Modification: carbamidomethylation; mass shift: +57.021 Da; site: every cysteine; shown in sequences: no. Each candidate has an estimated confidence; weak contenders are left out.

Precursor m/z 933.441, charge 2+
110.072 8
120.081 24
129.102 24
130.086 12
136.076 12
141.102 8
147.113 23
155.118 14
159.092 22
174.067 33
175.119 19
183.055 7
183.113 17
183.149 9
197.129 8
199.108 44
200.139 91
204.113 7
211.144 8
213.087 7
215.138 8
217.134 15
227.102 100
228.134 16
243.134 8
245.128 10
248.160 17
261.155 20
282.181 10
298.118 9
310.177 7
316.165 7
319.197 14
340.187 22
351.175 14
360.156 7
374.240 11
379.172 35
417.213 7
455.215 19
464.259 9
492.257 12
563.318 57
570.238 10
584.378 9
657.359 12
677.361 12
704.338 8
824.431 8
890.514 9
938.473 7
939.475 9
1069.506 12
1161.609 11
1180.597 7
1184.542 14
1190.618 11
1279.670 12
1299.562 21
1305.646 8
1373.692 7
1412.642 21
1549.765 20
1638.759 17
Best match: NIPEIDDMNFNPFATK
Chance of being right: 0.99
Also possible: none
Mods: none
Elemental formula: C83H124N20O27S
Monoisotopic mass: 1864.8665 Da
Share of listed intensity explained: 42%
Cleavages seen: 12 of 15
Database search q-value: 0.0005
Order not shown by the fragments: N1-I2, P3-E4, P12-F13
Ions assigned:
* 120.081 = imm(F)
* 129.102 = y1-H2O
* 130.086 = y1-NH3
* 147.113 = y1
* 200.139 = a2
* 228.134 = b2
* 248.160 = y2
* 316.165 = int PFA
* 319.197 = y3
* 340.187 = int IPE
* 417.213 = int PFAT
* 455.215 = int PEID
* 563.318 = y5
* 570.238 = int PEIDD
* 677.361 = y6
* 824.431 = y7
* 938.473 = y8
* 1069.506 = y9
* 1184.542 = y10
* 1299.562 = y11
* 1412.642 = y12
* 1638.759 = y14

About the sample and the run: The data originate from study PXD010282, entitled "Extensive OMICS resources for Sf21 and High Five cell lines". The study covers Spodoptera frugiperda and Trichoplusia ni. Experimental condition: strain: Sf21; material: cells; extract: tryptic peptides, high pH reversed-phase prefractionated; method: MaxQuant Andromeda peak list, HCD FTMS. enzyme=trypsin. The software merged each recognised isotope cluster into one peak at charge 1.